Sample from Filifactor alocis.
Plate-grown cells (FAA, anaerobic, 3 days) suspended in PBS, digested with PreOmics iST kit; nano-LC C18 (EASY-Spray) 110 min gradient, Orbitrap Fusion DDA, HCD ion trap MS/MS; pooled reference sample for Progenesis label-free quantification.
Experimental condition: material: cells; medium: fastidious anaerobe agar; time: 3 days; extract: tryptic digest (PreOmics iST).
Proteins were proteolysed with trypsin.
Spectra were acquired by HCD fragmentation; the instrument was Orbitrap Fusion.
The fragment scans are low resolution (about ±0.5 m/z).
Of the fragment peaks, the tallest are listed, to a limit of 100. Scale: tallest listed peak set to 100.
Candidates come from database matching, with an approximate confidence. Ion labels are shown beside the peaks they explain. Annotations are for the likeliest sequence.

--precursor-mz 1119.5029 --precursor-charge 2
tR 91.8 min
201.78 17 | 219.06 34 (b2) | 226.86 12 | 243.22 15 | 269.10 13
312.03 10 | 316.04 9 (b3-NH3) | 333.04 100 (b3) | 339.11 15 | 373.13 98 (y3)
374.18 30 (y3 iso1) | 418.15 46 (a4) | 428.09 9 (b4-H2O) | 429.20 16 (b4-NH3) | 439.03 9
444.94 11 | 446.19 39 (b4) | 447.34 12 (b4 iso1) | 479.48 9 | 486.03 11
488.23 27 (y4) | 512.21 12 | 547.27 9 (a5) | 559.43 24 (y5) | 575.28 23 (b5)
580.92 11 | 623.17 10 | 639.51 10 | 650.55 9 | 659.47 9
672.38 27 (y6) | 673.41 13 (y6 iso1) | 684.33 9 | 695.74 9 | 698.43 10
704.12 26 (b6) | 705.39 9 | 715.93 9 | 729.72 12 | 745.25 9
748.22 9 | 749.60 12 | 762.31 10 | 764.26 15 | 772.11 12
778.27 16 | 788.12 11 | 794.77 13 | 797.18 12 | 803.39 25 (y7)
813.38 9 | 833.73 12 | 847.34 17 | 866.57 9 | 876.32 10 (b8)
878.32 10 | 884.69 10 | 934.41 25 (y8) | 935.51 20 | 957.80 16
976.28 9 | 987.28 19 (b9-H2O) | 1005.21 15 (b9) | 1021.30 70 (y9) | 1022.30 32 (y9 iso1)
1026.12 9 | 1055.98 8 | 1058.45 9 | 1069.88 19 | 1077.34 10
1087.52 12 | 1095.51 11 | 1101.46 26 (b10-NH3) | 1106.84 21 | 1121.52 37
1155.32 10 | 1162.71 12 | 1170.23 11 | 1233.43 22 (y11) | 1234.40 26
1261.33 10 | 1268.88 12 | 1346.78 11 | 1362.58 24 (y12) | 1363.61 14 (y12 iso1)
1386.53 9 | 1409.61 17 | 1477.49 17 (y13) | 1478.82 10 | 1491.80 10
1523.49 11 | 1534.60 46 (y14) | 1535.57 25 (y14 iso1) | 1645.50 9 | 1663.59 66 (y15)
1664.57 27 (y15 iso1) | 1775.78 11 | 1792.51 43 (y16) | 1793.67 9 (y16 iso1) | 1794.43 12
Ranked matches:
1. AM(ox)NLEEGDEIVSMMIADPEK | 0.99
Formula: C92H152N22O36S3; Theoretical neutral mass: 2236.9902 Da; Backbone bonds with an ion: 15 of 19; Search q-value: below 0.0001; Protein: DNA gyrase subunit A (gyrA, D6GSU6); Organism: Filifactor alocis; Observed mass: 2236.991 Da